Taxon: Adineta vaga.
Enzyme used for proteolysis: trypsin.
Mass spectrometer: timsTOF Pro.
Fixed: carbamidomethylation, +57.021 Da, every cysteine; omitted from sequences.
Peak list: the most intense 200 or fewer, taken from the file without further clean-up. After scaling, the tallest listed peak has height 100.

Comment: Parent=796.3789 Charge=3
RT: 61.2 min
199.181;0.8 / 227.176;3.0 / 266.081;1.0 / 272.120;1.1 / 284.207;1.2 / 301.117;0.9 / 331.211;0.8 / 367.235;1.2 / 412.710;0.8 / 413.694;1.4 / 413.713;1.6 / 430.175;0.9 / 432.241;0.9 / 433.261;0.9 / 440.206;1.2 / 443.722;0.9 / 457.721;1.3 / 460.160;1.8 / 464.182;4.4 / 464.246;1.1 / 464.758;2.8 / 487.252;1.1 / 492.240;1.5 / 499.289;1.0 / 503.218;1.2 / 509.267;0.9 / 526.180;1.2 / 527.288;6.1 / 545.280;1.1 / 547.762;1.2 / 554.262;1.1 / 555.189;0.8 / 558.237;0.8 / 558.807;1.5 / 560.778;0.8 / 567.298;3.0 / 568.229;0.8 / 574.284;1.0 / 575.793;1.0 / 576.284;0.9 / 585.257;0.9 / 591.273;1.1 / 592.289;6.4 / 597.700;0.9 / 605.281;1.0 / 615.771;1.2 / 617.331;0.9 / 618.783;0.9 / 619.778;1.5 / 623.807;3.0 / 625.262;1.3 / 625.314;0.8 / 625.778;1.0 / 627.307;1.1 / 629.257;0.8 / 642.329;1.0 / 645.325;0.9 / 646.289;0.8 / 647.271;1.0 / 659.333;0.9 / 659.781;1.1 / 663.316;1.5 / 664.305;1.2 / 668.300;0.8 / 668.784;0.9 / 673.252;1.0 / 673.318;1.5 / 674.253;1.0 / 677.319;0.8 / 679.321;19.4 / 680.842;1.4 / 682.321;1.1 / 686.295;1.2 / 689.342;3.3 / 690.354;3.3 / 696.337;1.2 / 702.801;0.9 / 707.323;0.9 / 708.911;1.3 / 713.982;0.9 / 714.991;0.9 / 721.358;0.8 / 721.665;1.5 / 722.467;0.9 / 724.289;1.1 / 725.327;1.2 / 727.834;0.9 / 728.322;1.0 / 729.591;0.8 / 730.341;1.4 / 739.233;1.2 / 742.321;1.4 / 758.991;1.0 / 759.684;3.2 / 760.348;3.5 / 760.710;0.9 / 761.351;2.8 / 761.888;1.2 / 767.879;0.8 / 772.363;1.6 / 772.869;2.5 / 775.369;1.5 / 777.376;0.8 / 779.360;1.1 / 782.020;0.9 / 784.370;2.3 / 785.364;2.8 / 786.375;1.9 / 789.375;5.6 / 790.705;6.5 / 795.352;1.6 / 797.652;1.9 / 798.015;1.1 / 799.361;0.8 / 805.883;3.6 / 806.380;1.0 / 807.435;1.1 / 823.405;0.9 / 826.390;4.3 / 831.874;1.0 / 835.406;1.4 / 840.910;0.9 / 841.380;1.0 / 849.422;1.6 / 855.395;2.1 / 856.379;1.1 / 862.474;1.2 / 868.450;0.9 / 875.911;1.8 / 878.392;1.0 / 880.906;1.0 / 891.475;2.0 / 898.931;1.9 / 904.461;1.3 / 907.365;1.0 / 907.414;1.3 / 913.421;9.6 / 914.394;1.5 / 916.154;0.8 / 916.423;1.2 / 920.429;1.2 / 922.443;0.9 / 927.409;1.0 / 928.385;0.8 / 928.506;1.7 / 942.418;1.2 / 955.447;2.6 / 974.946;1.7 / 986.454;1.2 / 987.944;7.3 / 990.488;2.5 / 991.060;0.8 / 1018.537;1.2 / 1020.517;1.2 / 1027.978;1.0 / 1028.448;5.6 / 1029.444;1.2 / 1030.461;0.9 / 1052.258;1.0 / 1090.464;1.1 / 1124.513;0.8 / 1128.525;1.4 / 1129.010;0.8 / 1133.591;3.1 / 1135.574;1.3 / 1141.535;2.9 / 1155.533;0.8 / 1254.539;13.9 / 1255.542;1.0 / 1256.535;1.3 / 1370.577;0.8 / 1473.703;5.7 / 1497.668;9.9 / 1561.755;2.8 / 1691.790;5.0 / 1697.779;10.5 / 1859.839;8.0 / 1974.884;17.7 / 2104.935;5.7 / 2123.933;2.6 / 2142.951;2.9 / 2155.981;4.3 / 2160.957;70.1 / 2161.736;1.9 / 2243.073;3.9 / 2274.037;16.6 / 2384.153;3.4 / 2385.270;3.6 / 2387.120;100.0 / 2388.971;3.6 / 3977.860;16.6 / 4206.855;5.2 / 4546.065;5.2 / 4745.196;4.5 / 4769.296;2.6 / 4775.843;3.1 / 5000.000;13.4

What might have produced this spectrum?
ILGENYSLKDPEDSFSCTVGR [99%]

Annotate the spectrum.
m/z 2387.12: precursor
m/z 2160.96: y19
m/z 679.32: y6
m/z 1974.88: y17
m/z 2274.04: y20
m/z 1254.54: y11
m/z 1697.78: y15
m/z 1497.67: y13
m/z 913.42: y8
m/z 987.94: y17++
m/z 790.71: precursor-NH3+++
m/z 592.29: y5
m/z 527.29: b5
m/z 1028.45: y9
m/z 1691.79: b15-NH3
m/z 464.18: int(GENY)
m/z 826.39: y7
m/z 2155.98: b19
m/z 805.88: y14++
m/z 760.35: b7-NH3
m/z 690.35: b6
m/z 1133.59: b10
m/z 567.30: b10++
m/z 227.18: b2
m/z 2142.95: y19-H2O
m/z 1561.76: b14
m/z 761.35: b7-NH3 isotope
m/z 772.87: b14-NH3++
m/z 772.36: b14-H2O++
m/z 673.32: b6-NH3
m/z 1128.53: y20-H2O++
m/z 413.69: y7++
m/z 1256.54: y11 2nd isotope
m/z 1029.44: y9 isotope
m/z 574.28: y5-H2O
m/z 806.38: y14++ isotope
m/z 499.29: a5
m/z 1255.54: y11 isotope
m/z 618.78: y11-H2O++
m/z 509.27: b5-H2O
m/z 301.12: int(GEN)
m/z 1129.01: y20-NH3++
m/z 777.38: b7
m/z 199.18: a2
m/z 331.21: y3

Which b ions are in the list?
b2, b5, b6, b7, b10, b14 and b19.